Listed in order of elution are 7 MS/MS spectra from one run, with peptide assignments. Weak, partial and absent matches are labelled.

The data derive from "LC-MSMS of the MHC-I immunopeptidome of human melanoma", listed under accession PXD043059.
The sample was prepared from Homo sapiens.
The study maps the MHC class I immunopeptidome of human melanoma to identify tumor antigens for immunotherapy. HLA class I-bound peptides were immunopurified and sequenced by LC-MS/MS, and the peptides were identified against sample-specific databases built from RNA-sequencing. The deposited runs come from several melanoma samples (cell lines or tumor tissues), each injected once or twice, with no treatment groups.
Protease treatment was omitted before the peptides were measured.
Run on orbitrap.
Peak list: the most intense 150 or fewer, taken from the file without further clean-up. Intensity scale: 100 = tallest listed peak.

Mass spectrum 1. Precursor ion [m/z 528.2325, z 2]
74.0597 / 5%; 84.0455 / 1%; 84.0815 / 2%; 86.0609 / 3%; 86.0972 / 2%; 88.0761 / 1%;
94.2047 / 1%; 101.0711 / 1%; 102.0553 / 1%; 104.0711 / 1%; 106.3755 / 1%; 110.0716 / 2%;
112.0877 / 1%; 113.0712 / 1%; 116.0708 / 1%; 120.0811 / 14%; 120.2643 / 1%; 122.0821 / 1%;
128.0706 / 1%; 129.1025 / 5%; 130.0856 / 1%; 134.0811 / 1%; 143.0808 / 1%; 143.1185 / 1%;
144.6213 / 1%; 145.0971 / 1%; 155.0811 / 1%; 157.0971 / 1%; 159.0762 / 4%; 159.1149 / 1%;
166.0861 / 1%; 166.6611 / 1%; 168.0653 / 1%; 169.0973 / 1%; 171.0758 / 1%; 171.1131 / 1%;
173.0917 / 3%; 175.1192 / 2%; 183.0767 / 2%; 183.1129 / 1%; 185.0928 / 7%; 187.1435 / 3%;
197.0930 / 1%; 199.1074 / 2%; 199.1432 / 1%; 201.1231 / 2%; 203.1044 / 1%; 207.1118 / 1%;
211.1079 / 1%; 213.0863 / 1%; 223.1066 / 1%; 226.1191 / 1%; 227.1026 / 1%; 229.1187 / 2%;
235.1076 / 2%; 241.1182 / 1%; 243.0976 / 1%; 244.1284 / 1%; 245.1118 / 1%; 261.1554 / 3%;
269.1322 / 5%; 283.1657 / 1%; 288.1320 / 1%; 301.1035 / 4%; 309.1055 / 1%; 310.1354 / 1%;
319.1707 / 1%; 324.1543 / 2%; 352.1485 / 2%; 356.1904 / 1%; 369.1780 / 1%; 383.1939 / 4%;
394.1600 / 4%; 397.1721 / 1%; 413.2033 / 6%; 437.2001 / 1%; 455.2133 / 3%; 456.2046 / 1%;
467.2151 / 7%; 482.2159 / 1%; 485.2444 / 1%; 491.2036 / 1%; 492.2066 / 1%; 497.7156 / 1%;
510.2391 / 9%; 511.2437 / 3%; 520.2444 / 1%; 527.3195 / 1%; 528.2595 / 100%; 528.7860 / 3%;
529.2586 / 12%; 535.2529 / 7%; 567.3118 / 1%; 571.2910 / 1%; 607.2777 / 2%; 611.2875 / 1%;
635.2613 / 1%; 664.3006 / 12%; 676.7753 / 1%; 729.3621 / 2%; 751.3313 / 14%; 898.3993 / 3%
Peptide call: no reliable match

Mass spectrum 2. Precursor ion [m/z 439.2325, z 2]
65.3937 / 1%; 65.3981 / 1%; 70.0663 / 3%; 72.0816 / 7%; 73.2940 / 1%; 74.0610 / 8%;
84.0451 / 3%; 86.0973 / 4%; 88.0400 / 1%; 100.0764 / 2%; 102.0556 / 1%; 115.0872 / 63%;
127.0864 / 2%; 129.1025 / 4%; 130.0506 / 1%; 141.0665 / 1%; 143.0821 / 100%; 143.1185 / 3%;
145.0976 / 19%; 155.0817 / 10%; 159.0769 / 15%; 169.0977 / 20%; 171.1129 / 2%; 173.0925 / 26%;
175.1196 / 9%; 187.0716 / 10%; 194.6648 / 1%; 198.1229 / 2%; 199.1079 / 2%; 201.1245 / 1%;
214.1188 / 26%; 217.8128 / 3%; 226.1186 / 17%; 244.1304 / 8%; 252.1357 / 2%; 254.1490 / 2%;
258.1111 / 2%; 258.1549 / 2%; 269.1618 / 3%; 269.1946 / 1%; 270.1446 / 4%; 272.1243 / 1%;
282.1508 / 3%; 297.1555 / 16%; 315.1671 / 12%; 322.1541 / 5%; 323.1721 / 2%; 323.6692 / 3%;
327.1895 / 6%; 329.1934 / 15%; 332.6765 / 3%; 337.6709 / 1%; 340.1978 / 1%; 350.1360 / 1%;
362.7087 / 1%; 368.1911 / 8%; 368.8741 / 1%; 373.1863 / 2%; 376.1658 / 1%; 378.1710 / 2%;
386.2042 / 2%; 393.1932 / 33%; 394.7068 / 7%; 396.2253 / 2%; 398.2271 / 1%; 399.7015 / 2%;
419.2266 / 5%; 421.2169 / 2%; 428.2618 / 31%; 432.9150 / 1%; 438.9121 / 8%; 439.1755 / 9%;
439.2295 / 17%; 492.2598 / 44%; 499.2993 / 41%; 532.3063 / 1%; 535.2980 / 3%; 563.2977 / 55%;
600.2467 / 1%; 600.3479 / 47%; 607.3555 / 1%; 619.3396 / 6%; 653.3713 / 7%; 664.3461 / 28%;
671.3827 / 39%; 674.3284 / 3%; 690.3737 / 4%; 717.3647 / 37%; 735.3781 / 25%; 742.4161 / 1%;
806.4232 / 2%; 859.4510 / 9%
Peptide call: no reliable match

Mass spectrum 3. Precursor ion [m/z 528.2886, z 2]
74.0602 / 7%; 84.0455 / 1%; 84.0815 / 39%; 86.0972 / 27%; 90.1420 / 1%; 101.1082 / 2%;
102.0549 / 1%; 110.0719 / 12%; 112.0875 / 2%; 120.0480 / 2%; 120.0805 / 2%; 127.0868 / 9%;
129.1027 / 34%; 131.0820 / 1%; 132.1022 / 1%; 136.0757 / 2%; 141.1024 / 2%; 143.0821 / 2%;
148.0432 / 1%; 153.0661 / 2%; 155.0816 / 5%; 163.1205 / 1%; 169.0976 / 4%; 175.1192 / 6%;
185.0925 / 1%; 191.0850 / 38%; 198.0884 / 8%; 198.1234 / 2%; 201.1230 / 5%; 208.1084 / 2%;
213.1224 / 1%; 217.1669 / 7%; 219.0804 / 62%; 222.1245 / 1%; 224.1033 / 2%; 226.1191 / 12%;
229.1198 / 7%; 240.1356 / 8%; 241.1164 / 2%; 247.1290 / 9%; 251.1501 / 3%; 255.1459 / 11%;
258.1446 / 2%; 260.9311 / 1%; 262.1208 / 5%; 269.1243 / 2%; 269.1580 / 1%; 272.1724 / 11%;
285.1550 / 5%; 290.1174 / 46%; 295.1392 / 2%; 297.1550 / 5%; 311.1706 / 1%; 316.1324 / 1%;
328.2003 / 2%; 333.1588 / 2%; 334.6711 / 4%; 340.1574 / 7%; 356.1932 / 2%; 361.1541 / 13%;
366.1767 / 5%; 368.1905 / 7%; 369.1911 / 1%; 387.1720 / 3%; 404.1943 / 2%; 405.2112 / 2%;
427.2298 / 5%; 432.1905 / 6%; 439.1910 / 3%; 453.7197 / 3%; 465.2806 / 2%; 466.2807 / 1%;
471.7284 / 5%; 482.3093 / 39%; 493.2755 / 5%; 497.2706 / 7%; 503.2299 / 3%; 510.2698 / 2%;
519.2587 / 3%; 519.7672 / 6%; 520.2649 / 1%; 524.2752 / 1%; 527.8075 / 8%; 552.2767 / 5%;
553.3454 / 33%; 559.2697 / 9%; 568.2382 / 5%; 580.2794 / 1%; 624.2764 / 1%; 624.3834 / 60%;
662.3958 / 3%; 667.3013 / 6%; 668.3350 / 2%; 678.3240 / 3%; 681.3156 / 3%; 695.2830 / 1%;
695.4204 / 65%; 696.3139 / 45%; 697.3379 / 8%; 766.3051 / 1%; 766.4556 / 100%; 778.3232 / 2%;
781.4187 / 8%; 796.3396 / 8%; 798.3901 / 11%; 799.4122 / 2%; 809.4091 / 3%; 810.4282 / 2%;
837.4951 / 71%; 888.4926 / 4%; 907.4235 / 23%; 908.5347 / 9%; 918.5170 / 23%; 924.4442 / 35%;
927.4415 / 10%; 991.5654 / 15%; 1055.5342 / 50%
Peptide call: no confident match

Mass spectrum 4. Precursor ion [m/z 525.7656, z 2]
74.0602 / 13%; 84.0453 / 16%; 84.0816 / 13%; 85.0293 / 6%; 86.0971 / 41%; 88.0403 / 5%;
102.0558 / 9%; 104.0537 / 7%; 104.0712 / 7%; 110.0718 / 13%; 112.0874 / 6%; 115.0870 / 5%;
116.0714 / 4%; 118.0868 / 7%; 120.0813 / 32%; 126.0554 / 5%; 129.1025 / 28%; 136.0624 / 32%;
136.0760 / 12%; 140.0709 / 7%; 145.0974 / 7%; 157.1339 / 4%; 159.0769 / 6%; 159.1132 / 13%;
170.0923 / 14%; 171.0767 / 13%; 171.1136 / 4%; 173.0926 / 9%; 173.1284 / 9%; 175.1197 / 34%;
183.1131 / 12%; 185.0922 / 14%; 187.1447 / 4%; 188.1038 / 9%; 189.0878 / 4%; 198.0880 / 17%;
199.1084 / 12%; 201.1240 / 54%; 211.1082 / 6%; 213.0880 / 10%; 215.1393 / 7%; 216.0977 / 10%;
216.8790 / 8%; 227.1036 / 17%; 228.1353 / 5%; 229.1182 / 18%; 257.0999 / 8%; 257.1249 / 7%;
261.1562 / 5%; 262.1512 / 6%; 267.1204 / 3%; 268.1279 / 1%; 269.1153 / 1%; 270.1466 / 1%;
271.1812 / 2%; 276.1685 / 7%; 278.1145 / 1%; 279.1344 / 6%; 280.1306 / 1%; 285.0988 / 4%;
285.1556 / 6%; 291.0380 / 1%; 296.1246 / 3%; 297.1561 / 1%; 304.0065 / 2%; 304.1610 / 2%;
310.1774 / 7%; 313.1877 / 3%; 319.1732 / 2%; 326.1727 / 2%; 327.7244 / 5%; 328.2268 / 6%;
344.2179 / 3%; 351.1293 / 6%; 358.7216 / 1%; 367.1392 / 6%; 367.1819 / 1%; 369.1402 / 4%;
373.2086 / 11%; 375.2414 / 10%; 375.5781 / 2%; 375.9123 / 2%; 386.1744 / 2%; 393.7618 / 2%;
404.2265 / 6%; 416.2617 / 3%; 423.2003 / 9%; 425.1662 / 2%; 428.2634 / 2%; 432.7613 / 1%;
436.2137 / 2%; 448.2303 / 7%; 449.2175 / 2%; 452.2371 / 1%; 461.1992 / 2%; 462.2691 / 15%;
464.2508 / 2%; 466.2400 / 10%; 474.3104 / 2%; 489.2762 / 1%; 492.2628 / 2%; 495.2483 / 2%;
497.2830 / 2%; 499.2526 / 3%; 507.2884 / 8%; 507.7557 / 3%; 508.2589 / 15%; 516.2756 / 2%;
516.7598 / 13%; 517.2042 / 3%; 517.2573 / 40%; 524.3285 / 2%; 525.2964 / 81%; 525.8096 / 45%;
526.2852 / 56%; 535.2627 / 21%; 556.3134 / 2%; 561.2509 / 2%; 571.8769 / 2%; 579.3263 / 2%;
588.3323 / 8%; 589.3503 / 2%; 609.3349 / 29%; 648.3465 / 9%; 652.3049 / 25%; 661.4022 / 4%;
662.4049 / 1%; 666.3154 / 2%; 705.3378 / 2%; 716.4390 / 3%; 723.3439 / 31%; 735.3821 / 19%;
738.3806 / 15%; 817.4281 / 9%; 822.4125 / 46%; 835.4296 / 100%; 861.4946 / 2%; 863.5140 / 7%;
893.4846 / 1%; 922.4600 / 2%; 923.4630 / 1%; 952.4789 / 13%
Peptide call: QSPEFSVTR
Reliability: firm
Precursor error: +2.4 ppm
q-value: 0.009
Order not fixed by the main ion series: none
Peaks accounted for:
imm. T 74.06
imm. E-H2O 84.05
imm. E 102.06
imm. R-NH3 112.09
imm. F 120.08
y1 175.12
a2 188.10
b2-H2O 198.09
b2 216.10
y2 276.17
a3 285.16
b3-NH3 296.12
y3 375.24
b4-NH3 425.17
y4 462.27
parent-H2O++ 516.76
parent-NH3++ 517.26
y5 609.33
y6 738.38
y7-H2O 817.43
y7 835.43
y8 922.46
y8 isotope 923.46

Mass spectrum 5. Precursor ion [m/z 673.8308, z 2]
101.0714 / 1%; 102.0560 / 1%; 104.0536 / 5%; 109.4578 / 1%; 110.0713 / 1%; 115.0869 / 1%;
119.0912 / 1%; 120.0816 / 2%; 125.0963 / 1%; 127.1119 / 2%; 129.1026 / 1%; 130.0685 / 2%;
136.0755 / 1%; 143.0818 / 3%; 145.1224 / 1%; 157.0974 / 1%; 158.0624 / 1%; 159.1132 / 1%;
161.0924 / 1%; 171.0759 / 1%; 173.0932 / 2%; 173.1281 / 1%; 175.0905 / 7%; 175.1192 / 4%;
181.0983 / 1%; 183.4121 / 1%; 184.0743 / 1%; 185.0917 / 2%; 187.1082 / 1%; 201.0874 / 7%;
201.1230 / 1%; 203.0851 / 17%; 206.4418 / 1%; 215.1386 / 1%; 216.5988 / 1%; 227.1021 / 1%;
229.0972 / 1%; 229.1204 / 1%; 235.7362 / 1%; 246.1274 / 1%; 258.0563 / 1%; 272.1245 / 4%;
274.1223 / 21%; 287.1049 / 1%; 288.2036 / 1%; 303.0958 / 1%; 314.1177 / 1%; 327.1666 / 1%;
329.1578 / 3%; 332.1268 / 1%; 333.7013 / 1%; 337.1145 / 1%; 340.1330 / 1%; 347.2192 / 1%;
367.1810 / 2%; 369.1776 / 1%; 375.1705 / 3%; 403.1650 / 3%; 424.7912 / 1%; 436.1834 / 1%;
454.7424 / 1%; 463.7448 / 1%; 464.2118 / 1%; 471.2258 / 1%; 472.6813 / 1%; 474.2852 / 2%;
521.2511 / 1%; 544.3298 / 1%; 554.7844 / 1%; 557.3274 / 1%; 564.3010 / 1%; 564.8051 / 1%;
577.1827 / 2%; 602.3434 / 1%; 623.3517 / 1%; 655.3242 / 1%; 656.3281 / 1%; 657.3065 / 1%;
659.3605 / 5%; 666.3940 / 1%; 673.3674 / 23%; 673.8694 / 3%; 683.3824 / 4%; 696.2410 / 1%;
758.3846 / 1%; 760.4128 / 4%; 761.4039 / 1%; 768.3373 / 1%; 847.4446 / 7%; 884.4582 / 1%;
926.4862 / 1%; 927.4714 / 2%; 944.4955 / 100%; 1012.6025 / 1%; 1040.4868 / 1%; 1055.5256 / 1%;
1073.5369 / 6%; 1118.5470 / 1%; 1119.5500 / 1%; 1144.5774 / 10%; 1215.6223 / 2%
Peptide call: no confident match

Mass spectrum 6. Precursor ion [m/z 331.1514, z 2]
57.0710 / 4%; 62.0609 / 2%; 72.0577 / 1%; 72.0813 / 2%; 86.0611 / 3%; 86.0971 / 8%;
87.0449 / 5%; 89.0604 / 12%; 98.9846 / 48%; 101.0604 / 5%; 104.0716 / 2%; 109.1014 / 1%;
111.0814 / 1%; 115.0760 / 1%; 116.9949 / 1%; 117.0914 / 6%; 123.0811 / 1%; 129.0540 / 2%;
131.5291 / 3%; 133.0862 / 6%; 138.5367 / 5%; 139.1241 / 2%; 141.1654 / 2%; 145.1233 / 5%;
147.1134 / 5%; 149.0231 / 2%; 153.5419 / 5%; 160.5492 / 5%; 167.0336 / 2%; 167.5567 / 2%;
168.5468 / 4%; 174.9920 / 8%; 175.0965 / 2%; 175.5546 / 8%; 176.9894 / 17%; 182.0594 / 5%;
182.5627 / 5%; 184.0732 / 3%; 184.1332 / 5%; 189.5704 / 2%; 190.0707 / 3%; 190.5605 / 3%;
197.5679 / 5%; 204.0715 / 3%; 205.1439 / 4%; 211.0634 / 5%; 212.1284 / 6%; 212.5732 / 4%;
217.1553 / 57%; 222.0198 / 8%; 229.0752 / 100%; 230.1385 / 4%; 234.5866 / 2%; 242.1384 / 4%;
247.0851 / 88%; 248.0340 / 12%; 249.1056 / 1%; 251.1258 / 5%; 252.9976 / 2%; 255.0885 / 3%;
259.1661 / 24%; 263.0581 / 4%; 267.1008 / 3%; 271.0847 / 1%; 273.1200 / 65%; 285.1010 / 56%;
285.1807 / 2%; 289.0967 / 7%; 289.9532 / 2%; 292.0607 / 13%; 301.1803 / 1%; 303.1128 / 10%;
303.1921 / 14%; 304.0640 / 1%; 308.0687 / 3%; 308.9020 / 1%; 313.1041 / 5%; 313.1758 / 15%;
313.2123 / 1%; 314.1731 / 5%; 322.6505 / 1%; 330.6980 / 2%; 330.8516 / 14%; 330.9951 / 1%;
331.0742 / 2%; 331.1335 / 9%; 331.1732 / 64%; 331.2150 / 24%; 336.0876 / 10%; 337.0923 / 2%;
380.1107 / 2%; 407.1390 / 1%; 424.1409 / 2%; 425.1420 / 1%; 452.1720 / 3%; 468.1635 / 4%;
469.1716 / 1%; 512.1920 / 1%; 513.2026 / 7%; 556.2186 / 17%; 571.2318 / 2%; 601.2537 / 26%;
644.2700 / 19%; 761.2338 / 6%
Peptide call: no peptide assigned

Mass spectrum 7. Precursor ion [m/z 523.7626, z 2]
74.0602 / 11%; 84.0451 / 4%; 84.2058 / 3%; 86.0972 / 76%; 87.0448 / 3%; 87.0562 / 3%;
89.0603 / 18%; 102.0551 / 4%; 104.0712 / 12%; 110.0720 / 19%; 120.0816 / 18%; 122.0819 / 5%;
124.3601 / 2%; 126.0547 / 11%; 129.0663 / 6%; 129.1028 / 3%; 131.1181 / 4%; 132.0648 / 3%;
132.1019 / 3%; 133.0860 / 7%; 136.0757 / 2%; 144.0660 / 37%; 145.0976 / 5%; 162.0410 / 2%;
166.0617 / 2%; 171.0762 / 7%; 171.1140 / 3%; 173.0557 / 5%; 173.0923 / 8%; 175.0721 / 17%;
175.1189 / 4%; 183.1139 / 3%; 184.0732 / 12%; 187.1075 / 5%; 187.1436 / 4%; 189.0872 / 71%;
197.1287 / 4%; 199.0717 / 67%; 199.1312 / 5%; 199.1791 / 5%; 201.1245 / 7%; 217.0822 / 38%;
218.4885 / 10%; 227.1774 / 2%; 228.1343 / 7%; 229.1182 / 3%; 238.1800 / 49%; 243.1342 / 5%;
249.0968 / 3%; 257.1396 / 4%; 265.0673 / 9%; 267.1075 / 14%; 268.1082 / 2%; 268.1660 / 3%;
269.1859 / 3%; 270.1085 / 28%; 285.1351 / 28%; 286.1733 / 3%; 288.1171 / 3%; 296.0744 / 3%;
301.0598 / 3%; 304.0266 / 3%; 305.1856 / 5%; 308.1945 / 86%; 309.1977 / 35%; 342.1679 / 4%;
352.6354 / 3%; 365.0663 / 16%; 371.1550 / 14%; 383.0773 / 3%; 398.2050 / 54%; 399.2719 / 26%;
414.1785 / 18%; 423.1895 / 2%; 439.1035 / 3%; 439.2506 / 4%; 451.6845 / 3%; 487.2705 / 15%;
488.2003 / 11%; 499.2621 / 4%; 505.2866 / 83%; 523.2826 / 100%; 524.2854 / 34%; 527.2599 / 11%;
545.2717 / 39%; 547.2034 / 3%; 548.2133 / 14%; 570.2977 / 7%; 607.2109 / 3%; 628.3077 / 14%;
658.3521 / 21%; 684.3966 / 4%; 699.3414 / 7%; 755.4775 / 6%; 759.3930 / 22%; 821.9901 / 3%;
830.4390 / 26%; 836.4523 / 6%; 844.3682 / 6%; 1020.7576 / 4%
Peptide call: unknown